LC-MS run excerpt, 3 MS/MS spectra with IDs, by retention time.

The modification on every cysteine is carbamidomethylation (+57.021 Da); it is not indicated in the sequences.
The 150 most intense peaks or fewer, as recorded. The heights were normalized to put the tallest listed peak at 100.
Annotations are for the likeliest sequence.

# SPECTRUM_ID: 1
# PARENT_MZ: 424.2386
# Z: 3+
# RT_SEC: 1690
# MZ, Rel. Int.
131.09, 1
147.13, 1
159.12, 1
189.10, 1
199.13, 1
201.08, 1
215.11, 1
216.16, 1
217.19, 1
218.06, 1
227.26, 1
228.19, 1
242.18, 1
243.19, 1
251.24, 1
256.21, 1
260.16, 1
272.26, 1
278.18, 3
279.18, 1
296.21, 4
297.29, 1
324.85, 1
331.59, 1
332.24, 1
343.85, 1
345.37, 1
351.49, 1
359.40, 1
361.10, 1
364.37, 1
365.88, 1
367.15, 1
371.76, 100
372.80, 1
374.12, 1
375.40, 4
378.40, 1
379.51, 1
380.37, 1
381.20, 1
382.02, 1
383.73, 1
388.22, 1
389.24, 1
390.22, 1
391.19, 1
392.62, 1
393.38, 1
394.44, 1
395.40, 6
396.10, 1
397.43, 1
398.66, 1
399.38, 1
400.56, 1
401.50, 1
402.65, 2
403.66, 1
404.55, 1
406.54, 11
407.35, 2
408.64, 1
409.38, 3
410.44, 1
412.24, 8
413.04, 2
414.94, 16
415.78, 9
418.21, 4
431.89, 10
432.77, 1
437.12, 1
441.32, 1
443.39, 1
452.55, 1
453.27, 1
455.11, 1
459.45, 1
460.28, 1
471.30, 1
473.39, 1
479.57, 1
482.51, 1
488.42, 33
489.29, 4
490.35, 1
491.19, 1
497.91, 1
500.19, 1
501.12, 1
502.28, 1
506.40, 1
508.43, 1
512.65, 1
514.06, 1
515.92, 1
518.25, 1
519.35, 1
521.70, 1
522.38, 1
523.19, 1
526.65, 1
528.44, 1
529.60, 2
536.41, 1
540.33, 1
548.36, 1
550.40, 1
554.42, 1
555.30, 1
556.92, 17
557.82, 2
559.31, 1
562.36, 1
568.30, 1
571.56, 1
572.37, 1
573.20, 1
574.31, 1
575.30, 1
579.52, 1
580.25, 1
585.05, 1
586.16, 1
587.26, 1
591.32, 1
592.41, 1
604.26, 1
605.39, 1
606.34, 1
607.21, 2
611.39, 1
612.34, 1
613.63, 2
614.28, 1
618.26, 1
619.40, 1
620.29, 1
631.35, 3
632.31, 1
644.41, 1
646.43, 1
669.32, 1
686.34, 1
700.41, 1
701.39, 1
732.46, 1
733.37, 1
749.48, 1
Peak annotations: 278.18 -> b3-H2O, 371.76 -> y9^3, 375.40 -> y6^2, 395.40 -> y10^3, 409.38 -> b4, 410.44 -> b4+i, 431.89 -> y7^2, 488.42 -> y8^2, 556.92 -> y9^2
Sequence: SAHLISAYRPR
Posterior probability: 0.90
Mass error: -0.2 ppm
Neutral mass: 1269.694 Da
Residues whose order the peaks leave open: S6-R11

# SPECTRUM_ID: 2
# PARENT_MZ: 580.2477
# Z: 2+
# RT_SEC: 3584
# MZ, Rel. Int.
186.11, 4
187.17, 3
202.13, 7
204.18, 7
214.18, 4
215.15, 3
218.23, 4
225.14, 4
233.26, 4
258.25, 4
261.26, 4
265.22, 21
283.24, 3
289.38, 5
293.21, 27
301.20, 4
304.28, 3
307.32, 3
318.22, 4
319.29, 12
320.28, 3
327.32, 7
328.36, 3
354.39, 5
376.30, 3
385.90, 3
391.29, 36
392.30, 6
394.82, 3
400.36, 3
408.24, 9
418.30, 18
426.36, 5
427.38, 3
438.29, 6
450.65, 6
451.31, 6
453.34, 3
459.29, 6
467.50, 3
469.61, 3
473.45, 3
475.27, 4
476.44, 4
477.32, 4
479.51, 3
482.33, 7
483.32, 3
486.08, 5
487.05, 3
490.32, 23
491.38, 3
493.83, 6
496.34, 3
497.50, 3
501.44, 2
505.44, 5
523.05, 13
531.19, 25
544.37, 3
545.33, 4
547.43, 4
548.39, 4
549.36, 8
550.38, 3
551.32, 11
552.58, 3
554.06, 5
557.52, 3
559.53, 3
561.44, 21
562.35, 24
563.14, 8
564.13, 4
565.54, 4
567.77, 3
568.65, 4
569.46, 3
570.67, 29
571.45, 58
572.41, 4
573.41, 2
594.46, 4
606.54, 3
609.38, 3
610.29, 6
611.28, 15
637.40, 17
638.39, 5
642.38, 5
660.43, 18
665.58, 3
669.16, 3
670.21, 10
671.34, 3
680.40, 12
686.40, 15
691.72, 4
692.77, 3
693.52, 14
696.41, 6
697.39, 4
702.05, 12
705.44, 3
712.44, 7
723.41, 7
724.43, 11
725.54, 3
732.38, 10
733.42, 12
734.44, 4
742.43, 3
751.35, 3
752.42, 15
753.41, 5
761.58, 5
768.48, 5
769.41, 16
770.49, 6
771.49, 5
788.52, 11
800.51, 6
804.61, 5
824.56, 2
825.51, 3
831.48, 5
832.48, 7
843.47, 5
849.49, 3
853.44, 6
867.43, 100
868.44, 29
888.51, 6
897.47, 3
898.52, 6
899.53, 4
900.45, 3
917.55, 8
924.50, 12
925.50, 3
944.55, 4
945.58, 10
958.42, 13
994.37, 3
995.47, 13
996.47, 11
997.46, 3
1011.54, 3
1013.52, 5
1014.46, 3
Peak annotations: 265.22 -> a2, 293.21 -> b2, 304.28 -> y2, 319.29 -> y5^2, 391.29 -> y3, 392.30 -> y3+i, 408.24 -> b3, 490.32 -> y4, 491.38 -> y4+i, 571.45 -> p-H2O^2, 637.40 -> y5, 638.39 -> y5+i, 670.21 -> b5, 671.34 -> b5+i, 751.35 -> b6-H2O, 752.42 -> y6, 753.41 -> y6+i, 769.41 -> b6, 770.49 -> b6+i, 867.43 -> y7, 868.44 -> y7+i, 996.47 -> y8, 997.46 -> y8+i
Sequence: YEDDFVSER
Posterior probability: 0.99
Mass error: -1.8 ppm
Neutral mass: 1158.481 Da
Residues whose order the peaks leave open: E8-R9

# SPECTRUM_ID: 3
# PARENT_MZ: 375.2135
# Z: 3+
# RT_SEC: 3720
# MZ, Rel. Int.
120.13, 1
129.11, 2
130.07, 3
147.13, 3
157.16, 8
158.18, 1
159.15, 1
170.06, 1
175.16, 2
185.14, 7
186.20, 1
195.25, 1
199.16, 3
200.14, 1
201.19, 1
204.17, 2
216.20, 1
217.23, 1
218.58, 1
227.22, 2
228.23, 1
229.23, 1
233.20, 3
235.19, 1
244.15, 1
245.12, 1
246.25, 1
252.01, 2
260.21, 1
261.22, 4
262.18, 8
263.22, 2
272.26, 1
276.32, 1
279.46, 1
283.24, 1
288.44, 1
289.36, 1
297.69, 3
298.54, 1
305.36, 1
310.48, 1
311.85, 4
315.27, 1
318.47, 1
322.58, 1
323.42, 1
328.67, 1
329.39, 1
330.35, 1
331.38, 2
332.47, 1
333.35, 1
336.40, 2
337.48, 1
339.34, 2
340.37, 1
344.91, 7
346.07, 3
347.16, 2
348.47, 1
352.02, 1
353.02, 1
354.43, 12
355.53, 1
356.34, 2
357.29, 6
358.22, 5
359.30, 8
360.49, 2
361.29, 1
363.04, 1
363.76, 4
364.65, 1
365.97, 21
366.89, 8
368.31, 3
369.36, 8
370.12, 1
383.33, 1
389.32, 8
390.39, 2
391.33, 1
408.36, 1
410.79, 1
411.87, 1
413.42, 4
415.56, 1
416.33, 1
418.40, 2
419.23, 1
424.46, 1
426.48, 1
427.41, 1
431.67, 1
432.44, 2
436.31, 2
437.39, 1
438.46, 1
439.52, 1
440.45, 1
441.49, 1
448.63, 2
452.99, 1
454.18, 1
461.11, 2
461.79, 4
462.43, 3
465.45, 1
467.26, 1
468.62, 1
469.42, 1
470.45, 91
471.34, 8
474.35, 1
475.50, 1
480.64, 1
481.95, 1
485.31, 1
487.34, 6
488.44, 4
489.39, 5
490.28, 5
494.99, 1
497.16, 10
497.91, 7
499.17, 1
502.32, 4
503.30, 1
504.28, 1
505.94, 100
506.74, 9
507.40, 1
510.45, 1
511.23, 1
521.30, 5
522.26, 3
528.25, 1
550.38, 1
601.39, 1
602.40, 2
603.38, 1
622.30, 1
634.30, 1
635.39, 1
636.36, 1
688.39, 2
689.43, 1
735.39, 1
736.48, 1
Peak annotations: 147.13 -> y1, 157.16 -> a2, 185.14 -> b2, 311.85 -> b5^2, 344.91 -> y5^2, 359.30 -> b6-H2O^2, 368.31 -> b6^2, 389.32 -> y3, 390.39 -> y3+i, 413.42 -> y6^2, 436.31 -> b4, 437.39 -> b4+i, 470.45 -> y7^2, 489.39 -> b8^2, 497.16 -> y8-H2O^2 or y8-NH3^2, 502.32 -> y4, 503.30 -> y4+i, 505.94 -> y8^2, 688.39 -> y5, 689.43 -> y5+i
Sequence: LANHWLLEK
Posterior probability: 0.99
Mass error: +0.1 ppm
Neutral mass: 1122.619 Da
Residues whose order the peaks leave open: L7-E8

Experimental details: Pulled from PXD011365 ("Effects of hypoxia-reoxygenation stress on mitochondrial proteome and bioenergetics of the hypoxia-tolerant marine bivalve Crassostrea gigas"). The sample under study is from Magallana gigas. Experimental condition: material: gill mitochondria; extract: phosphoprotein-enriched mitochondrial proteins. Cleavage enzyme: trypsin. Fragmentation type: CID. Low-resolution MS/MS; allow 0.5 m/z on fragment masses.